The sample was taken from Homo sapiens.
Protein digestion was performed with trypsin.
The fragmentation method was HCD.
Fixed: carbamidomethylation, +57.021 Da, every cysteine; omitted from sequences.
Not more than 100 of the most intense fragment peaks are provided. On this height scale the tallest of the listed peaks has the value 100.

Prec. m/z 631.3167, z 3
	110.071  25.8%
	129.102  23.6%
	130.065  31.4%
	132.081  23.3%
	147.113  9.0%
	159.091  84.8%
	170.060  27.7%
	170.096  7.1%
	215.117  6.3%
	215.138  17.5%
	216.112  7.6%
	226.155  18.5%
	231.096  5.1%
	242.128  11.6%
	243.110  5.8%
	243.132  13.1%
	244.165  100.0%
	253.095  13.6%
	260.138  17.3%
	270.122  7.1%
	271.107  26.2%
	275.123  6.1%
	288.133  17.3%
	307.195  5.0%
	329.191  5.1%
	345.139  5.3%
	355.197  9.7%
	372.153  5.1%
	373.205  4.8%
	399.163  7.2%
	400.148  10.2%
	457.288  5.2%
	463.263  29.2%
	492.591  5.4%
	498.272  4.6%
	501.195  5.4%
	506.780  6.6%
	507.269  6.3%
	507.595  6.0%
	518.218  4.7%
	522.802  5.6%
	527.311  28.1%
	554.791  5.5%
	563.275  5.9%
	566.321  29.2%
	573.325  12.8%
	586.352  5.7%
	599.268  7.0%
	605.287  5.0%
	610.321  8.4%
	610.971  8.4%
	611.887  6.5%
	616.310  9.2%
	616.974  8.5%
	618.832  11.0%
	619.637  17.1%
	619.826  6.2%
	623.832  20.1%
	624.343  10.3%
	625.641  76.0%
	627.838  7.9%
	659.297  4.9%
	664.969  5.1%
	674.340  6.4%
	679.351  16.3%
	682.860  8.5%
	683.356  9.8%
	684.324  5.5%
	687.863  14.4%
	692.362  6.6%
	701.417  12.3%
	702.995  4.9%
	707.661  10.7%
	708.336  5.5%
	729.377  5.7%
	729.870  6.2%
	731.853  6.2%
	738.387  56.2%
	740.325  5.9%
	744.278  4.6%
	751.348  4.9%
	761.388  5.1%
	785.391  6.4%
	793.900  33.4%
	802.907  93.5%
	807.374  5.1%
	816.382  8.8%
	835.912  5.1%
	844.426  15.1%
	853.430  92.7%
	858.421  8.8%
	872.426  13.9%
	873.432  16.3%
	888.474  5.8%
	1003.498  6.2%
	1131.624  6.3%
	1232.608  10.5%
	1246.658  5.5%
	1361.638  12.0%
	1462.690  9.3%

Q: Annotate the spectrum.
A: y1 +K 147.11, y2 +P 244.17, y3 +E 373.21, y5 +SL 573.33, y6 +K 701.42, y9^2 +SQK 522.80, y10 +S 1131.62, y10^2 566.32, y11 +D 1246.66, y11^2 623.83, y12^2 +Q 687.86, y13^2 +T 738.39, y13^3 492.59, y14^2 +E 802.91, y15^2 +T 853.43, b2 +WT 288.13, b4 +ET 518.22, y1-H2O 129.10, y2-H2O 226.16, y3-H2O 355.20, y12-NH3^2 679.35, y13-H2O^2 729.38, y13-NH3^2 729.87, y14-H2O^2 793.90, y15-H2O^2 844.43, b2-H2O 270.12, b3-H2O 399.16, b6-NH3 744.28, b14-NH3^2 816.38, a2 260.14, precursor-NH3^3 625.64, int(LE-CO) 215.14, int(TE) 231.10, int(LE) 243.13, int(TQD) 345.14, immonium W 159.09

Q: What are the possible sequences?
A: {"WTETQDSSQKKSLEPK": "secure, 99%"}